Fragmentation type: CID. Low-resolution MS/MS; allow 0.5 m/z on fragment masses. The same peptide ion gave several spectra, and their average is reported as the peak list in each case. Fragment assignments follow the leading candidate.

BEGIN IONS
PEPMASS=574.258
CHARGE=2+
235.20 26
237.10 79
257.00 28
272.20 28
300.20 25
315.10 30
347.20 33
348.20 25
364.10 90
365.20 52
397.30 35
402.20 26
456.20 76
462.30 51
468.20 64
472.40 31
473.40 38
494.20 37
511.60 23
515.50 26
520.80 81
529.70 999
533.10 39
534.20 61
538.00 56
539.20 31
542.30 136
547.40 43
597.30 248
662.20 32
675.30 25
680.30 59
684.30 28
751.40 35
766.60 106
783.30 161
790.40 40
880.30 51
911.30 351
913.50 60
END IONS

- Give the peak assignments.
  y2 (237.10); y5 (680.30); y6 (751.40); y7 (880.30); b4 (397.30); b5 (468.20); b6 (597.30); b7 (783.30); b8 (911.30); y3-H2O (347.20); y4-NH3 (534.20); y5-H2O (662.20)

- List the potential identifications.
  APVEAEWQM[Oxidation]A - 0.99

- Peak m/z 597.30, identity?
  m/z 597.30 represents b6, namely the first 6 residues (APVEAE), charge 1+.

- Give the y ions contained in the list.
  y2, y5, y6 and y7.